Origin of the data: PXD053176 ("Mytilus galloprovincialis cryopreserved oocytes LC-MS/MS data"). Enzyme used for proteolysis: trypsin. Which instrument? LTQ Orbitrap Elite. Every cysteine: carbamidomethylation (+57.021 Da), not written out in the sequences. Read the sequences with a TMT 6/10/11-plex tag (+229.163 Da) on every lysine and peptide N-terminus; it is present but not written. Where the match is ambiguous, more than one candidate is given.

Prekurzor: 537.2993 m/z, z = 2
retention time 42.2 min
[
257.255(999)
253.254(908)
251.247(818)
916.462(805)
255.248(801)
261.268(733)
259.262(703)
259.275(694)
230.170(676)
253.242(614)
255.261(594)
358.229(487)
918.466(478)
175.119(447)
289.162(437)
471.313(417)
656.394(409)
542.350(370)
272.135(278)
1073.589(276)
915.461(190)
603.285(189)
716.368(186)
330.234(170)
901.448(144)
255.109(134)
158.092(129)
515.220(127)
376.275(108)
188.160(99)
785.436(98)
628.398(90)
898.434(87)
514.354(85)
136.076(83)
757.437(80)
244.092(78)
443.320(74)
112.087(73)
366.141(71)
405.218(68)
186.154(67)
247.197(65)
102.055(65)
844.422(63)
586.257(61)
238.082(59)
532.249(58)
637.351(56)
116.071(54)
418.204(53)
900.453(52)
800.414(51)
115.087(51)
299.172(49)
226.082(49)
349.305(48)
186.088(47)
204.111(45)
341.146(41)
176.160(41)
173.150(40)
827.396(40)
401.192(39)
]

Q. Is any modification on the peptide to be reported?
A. No, none to report.

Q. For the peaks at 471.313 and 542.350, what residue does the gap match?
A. gap=71.037; residue=alanine (A); residue mass=71.037

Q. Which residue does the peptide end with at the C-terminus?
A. R, that is, arginine.

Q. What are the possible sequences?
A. QLANENR (prob. 0.99)

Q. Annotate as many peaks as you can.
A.
y1 +R: 175.119
y2 +N: 289.162
y3 +E: 418.204
y4 +N: 532.249
y5 +A: 603.285
y6 +L: 716.368
b1 +Q: 358.229
b2 +L: 471.313
b3 +A: 542.350
b4 +N: 656.394
b5 +E: 785.436
y1-NH3: 158.092
y2-NH3: 272.135
y4-NH3: 515.220
y5-NH3: 586.257
a1: 330.234
a2: 443.320
a3: 514.354
a4: 628.398
a5: 757.437
p: 1073.589
internal LAN: 299.172
imm. E: 102.055
imm. R-NH3: 112.087
intact tag: 230.170